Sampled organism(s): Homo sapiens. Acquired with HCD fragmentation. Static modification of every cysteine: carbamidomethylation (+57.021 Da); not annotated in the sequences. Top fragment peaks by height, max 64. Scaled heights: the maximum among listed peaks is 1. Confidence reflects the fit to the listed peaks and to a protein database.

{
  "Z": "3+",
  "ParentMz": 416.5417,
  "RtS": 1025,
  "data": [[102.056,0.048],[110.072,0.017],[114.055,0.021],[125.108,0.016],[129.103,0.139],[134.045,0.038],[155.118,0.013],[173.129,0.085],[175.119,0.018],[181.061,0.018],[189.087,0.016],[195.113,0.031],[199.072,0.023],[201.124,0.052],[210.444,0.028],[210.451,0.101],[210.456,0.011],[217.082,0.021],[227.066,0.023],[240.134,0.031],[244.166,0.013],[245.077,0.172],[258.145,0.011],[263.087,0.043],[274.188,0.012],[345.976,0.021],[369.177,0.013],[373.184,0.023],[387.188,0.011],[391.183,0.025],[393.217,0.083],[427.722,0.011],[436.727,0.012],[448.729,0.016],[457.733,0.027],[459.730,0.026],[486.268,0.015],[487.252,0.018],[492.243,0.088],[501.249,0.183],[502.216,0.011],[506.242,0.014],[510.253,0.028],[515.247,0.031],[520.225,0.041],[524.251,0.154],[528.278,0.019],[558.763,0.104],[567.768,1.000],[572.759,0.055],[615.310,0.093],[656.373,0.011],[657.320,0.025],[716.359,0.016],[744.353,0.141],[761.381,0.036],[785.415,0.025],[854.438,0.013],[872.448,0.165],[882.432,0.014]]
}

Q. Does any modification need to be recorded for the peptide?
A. No modifications to list.

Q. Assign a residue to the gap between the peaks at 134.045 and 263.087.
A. The separation is 129.042, consistent with glutamate (E) at residue mass 129.043.

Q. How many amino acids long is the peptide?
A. Length: 10 residues.

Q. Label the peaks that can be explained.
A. y1 at 134.045 | y2 at 263.087 | y3 at 391.183 | y4 at 520.225 | y7^2 at 459.730 | y8^2 at 524.251 | y9^2 at 567.768 | b2 at 201.124 | b4 at 486.268 | y2-18 at 245.077 | y4-18 at 502.216 | y8-18^2 at 515.247 | y9-18^2 at 558.763 | a2 at 173.129 | internal SE-28 at 189.087 | internal SE-18 at 199.072 | internal SE at 217.082 | internal EK-18 at 240.134 | internal EK at 258.145 | internal EEK-18 at 369.177 | internal SER at 373.184 | internal EEK at 387.188 | internal ERLE at 528.278 | imm E at 102.056

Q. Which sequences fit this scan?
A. {"LSERLEEKED": "99%"}

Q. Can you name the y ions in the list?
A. y1, y2, y3, y4, y7, y8 and y9.

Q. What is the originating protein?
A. Filaggrin (FLG, P20930), residues 200 to 209.

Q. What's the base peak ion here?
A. mz=567.768; ion=y9^2; description=the last 9 residues (SERLEEKED), charge 2+

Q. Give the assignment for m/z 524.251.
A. The identity of the m/z 524.251 peak is y8^2: the last 8 residues (ERLEEKED), charge 2+.